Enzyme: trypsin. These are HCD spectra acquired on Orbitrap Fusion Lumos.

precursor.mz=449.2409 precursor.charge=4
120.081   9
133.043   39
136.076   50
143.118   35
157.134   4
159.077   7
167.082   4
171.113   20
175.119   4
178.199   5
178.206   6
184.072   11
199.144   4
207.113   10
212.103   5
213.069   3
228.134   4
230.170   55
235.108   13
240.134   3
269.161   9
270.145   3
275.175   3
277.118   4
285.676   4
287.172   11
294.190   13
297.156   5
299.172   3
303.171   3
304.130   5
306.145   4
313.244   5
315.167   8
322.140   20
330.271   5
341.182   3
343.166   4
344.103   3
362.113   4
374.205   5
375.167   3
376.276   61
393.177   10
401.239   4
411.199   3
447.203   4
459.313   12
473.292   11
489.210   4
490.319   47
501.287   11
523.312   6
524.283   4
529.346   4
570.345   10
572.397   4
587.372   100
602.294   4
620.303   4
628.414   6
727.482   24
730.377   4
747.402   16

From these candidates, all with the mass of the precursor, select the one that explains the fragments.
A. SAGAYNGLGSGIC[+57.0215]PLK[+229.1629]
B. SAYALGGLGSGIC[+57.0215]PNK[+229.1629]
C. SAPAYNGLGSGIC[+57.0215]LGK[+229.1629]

Selected: B, SAYALGGLGSGIC[+57.0215]PNK[+229.1629]. Matched b and y ions stand at 2 for A, 10 for B and 2 for C.

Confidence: 99%
Peak assignments: y3 = 587.372 | y1 = 376.276 | whole tag = 230.170 | Imm-Y = 136.076 | y2 = 490.319 | Imm-C(cam) = 133.043 | int. LG-CO = 143.118 | int. LG = 171.113 | b3 = 322.140 | y4 = 747.402 | y3^2 = 294.190 | int. AY = 235.108 | y2-NH3 = 473.292 | b4 = 393.177 | y3-NH3 = 570.345 | int. AY-CO = 207.113 | int. GLGS = 315.167 | b2 = 159.077 | int. PN = 212.103 | y4^2 = 374.205 | b3-H2O = 304.130 | b7 = 620.303 | y3-NH3^2 = 285.676 | y4-NH3 = 730.377 | b7-H2O = 602.294 | int. LGG = 228.134 | int. AYA = 306.145 | int. ALGG = 299.172 | b4-H2O = 375.167